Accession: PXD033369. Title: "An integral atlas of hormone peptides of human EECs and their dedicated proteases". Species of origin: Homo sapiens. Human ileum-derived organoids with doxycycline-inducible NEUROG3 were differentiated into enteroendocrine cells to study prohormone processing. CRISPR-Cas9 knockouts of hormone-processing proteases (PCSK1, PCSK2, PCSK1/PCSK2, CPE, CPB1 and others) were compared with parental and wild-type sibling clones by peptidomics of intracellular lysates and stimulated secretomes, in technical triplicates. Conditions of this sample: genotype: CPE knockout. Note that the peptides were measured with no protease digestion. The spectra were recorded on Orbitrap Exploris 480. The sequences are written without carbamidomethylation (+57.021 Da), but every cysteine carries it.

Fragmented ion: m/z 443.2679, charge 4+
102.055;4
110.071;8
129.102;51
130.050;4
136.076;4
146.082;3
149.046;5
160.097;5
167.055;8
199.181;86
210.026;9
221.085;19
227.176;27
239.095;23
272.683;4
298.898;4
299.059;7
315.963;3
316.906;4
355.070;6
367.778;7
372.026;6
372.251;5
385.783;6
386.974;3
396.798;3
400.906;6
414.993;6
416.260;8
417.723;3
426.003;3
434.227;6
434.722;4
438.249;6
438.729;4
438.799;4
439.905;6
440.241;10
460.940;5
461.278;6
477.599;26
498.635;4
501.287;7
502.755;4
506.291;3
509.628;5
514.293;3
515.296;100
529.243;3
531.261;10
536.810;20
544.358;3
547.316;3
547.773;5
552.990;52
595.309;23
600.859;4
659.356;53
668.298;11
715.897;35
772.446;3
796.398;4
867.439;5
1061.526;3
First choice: IIIIKKGHAKDSQRY (prob. 0.99)
Mods: none | Formula: C80H136N24O21 | Calculated mass: 1769.0312 Da | Precursor error: +6.4 ppm | Share of listed intensity explained: 62% | From protein: Insulin-like growth factor-binding protein 3 (IGFBP3, P17936) | Protein's organism: Homo sapiens | Measured neutral mass: 1769.042 Da
Ion assignments: immonium H (110.071) | immonium Y (136.076) | a2+ (199.181) | b2+ (227.176) | y14++++ (414.993) | y7++ (434.227) | y11+++ (439.905) | y11+++ 13C (440.241) | y12+++ (477.599) | y8++ (502.755) | y13+++ (515.296) | y9++ (531.261) | y14+++ (552.990) | y10++ (595.309) | y11++ (659.356) | y5+ (668.298) | y12++ (715.897) | y13++ (772.446) | y6+ (796.398) | y7+ (867.439) | y9+ (1061.526)